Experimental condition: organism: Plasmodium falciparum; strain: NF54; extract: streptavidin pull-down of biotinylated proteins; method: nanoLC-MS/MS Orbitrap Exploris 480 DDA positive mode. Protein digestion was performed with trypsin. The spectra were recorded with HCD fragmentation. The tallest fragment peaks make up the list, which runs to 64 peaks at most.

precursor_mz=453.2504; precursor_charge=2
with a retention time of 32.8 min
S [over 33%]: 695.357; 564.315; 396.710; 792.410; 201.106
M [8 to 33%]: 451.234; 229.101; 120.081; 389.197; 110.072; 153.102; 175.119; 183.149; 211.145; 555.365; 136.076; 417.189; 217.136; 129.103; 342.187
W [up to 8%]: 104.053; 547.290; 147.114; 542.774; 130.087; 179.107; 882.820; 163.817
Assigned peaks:
  104.053 immonium M
  120.081 immonium F
  175.119 y(1)
  183.149 a(2)
  201.106 PM-CO internal
  211.145 b(2)
  229.101 PM internal
  342.187 b(3)
  396.710 y(6)^2
  451.234 y(3)
  547.290 y(4)-NH3
  564.315 y(4)
  695.357 y(5)
  792.410 y(6)
Top hit: LPMLFER
Match probability: 0.99
Could also be: nothing close
Calculated monoisotopic mass: 904.4841 Da; Share of listed intensity explained: 76%; Peptide ends: one end was not made by the enzyme; Order not fixed by the main ion series: F5-E6